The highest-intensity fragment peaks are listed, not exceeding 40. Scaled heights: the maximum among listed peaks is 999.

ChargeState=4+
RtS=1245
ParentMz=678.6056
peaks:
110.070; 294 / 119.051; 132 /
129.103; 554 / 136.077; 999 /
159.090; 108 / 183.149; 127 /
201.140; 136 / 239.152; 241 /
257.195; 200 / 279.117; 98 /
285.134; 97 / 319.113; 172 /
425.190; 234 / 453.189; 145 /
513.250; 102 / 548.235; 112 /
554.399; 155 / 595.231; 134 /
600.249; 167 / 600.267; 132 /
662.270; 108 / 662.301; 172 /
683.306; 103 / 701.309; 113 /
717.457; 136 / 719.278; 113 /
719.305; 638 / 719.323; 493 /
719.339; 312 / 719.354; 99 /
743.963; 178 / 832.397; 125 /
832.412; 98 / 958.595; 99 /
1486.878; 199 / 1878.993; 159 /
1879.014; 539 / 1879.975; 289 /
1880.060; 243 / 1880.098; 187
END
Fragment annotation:
548.235 → y5
662.301 → y6 +N
719.305 → y7 +G
832.397 → y8 +L
257.195 → b2 +KK
129.103 → b2^2
554.399 → b5 +VVV
717.457 → b6 +Y
958.595 → b8 +LQ
1486.878 → b13
743.963 → b13^2
1879.975 → b16 +YDD
701.309 → y7-H2O
285.134 → int(HF)
110.070 → imm H
136.077 → imm Y
Top hit: KKVVVYLQKLDTAYDDLGNSGHFT
How sure: 90%
Mods: none
Calculated mass: 2710.3966 Da
Precursor error: -1.2 ppm
Matched intensity: 50%
Backbone bonds with an ion: 9 of 23
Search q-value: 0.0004
Protein: Dipeptidyl peptidase 1 (CTSC, P53634)
Protein positions: 62-85
Observed mass: 2710.393 Da

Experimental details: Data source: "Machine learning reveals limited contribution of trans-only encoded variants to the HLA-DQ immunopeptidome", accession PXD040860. Sample: Homo sapiens. The sample: run type: fraction series; strain: IHW09090; material: HLA-homozygous B lymphoblastoid cells; medium: RPMI with 15% fetal bovine serum and sodium pyruvate; extract: HLA-DQ-bound peptides (SPVL3 antibody affinity eluate); fraction: RP-HPLC fraction 23. Undigested sample; no protease applied. The instrument was TripleTOF 5600.